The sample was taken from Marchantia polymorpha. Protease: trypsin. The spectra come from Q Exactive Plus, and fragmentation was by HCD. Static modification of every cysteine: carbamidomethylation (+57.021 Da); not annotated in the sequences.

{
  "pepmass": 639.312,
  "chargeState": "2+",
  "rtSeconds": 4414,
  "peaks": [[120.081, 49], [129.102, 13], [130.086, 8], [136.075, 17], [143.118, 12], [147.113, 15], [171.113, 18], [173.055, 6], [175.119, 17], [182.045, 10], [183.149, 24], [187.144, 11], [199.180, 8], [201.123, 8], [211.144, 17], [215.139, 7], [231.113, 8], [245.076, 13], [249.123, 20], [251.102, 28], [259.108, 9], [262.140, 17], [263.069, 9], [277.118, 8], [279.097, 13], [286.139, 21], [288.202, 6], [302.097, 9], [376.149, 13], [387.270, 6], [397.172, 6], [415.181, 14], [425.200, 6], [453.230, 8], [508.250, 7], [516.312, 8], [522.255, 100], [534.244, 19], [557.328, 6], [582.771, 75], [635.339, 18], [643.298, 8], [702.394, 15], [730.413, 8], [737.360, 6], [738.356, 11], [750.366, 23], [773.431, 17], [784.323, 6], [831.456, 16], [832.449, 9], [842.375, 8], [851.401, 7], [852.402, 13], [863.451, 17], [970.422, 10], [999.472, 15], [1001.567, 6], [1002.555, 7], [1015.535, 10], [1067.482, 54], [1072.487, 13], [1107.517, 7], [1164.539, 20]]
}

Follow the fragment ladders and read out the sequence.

The neutral mass calculated from the precursor m/z 639.312 and charge 2+ is 1276.609 Da.

y ladder, read from the C-terminal end, beginning with water plus a proton (19.018):
y1 147.113: +128.095 = K
y2 262.140: +115.027 = D
y3 425.200: +163.060 = Y
y4 522.255: +97.055 = P
y5 635.339: +113.084 = L/I
y6 750.366: +115.027 = D
y7 863.451: +113.085 = L/I
y9 1107.517: +244.066 = perhaps D + E (order unknown)
y10 1164.539: +57.022 = G
The whole peptide (MH+) lies 113.08 above the last y ion, matching L/I

For the b series, read from the N-terminus and start from a proton (1.007):
b2 171.113: +170.106 = perhaps A + V, or G + L/I (order unknown)
b3 286.139: +115.026 = D
b4 415.181: +129.042 = E
b6 643.298: +228.117 = perhaps D + L/I, or E + V (order unknown)

The match is LGDELDIPYDK (calculated mass 1276.619 Da). The mass differences alone cannot distinguish L from I.

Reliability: probable
Fragment ions: {"147.113": "y1", "262.140": "y2", "425.200": "y3", "522.255": "y4", "635.339": "y5", "750.366": "y6", "863.451": "y7", "1107.517": "y9", "1164.539": "y10", "582.771": "y10++", "171.113": "b2", "286.139": "b3", "415.181": "b4", "643.298": "b6", "129.102": "y1-H2O", "130.086": "y1-NH3", "397.172": "b4-H2O", "143.118": "a2", "173.055": "int GD", "183.149": "int IP-CO", "211.144": "int IP", "245.076": "int DE", "251.102": "int YD-CO", "279.097": "int YD", "302.097": "int GDE", "376.149": "int PYD", "136.075": "imm Y"}